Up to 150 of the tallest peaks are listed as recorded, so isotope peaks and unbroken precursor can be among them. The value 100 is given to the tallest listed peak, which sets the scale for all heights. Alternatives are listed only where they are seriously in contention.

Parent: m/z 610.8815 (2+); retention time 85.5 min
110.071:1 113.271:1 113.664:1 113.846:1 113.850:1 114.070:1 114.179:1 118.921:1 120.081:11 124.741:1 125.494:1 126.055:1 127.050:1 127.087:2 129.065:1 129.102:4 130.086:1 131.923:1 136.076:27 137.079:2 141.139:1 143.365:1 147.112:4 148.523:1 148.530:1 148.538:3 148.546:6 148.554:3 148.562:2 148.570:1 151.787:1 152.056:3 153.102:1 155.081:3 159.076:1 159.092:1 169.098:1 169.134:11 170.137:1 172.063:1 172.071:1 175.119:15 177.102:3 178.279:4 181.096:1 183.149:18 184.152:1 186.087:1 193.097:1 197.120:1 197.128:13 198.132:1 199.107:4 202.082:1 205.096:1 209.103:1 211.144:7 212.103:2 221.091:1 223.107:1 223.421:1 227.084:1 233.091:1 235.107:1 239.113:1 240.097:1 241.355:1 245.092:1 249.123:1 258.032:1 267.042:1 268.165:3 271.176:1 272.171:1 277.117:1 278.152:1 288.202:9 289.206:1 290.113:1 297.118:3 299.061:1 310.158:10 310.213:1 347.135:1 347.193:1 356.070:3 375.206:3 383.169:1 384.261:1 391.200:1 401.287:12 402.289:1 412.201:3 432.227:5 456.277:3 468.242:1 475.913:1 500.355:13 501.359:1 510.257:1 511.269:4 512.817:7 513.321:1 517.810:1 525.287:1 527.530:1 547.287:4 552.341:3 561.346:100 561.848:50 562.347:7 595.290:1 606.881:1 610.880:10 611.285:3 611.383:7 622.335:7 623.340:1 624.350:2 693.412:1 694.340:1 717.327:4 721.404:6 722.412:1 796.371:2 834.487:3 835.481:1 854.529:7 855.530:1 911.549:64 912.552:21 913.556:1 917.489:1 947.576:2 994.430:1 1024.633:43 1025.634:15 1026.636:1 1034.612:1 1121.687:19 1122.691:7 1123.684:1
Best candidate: VPLGK(bio)VLLR (very likely, 90%)
Chemical formula: C57H101N15O12S
Calculated monoisotopic mass: 1219.7475 Da
Error: +0.8 ppm
Explained intensity: 73%
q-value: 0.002
From protein: NKAP domain containing 1 (Nkapd1, E9PUQ3)
Residues: 4-12
Protein's organism: Mus musculus
Precursor neutral mass: 1219.748 Da
Annotation: 561.346 -> y8 2+, 911.549 -> y6, 561.848 -> y8 2+ isotope, 1024.633 -> y7, 912.552 -> y6 isotope, 1121.687 -> y8, 183.149 -> internal PL-CO, 175.119 -> y1, 1025.634 -> y7 isotope, 197.128 -> b2, 500.355 -> y4, 401.287 -> y3, 169.134 -> a2, 610.880 -> precursor 2+, 288.202 -> y2, 562.347 -> y8 2+ 2nd isotope, 211.144 -> internal PL, 1122.691 -> y8 isotope, 854.529 -> y5, 512.817 -> y7 2+, 622.335 -> internal PLGK(bio), 611.383 -> precursor 2+ isotope, 721.404 -> b5, 511.269 -> internal GK(bio)V, 834.487 -> internal PLGK(bio)VL, 456.277 -> y6 2+, 268.165 -> internal PLG, 412.201 -> internal GK(bio), 624.350 -> internal LGK(bio)V, 184.152 -> internal PL-CO isotope, 310.213 -> b3, 1026.636 -> y7 2nd isotope, 384.261 -> y3-NH3, 623.340 -> internal PLGK(bio) isotope, 722.412 -> b5 isotope, 913.556 -> y6 2nd isotope, 501.359 -> y4 isotope, 693.412 -> a5, 855.530 -> y5 isotope, 513.321 -> y7 2+ isotope, 525.287 -> internal LGK(bio), 271.176 -> y2-NH3, 402.289 -> y3 isotope, 170.137 -> a2 isotope, 289.206 -> y2 isotope, 198.132 -> b2 isotope

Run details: Biological source: Mus musculus. Proteolysis was carried out with trypsin. Instrument: LTQ Orbitrap; fragmentation: HCD.